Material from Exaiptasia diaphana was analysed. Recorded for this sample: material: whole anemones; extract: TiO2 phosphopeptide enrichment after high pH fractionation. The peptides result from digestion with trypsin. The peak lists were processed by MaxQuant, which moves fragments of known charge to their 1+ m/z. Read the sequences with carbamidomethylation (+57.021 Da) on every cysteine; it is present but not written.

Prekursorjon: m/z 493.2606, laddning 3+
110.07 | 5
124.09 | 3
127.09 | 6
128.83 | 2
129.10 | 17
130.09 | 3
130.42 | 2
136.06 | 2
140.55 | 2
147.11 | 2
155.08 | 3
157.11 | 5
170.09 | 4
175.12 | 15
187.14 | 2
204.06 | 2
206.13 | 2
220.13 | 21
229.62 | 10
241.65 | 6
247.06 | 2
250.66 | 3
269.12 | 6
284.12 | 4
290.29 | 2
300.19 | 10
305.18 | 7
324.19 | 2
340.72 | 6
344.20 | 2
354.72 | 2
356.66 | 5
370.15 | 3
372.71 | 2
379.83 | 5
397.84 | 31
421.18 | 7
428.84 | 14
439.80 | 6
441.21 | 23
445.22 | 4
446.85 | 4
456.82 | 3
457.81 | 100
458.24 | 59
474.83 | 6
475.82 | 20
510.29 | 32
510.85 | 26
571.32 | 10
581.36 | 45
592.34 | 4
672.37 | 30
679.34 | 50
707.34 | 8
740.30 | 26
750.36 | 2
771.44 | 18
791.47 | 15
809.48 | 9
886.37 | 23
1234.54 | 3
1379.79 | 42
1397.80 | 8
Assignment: RRGS[Phospho]AVVTLPGER
ID confidence: 99%
Other candidates: none in contention
Modified residues: phosphorylation on S4
Formula: C58H105N22O21P
Mass error: +2.5 ppm
Cleavages seen: 7 of 12
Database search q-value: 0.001
Precursor neutral mass: 1476.760 Da
Fragment matches:
mz,ion
157.11,b(2)²⁺
175.12,y(1)
220.13,b(4)-H3PO4²⁺
229.62,y(4)²⁺
269.12,b(4)²⁺
284.12,int(PGE)
300.19,int(VVT)
305.18,b(6)-H3PO4²⁺
354.72,b(7)-H3PO4²⁺
441.21,y(4)-NH3
445.22,b(8)-H2O²⁺
458.24,y(4)
510.29,b(5)-H3PO4
571.32,y(5)
672.37,y(6)
679.34,a(6)
707.34,b(6)
771.44,y(7)
809.48,b(8)-H3PO4